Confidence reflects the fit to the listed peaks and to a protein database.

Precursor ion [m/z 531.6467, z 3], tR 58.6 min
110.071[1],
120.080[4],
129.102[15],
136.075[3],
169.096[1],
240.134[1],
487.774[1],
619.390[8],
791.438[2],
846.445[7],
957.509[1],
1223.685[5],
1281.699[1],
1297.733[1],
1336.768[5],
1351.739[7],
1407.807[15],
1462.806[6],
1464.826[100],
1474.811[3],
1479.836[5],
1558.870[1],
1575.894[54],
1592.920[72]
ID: KGALYRIGDLRAFL - probable
Mods: none
Explained intensity: 69%
Bond coverage: 6 of 13
From protein: SLC3A2 protein (SLC3A2, Q08DL0)
Protein positions: 162-175
Measured neutral mass: 1591.918 Da
Order taken from the database: Y5-I7, G8-D9, L10-L14
What each peak is: 619.390 y5, 791.438 y7, 1223.685 y10, 1336.768 y11, 1407.807 y12, 1464.826 y13, 487.774 b9++, 169.096 b2-NH3, 240.134 b3-NH3, 120.080 b3-H2O++, 957.509 b9-NH3, 1297.733 b12-NH3, 1592.920 p, 136.075 immonium Y

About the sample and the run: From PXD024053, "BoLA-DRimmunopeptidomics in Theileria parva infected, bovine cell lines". organism=Bos taurus. Undigested sample; no protease applied.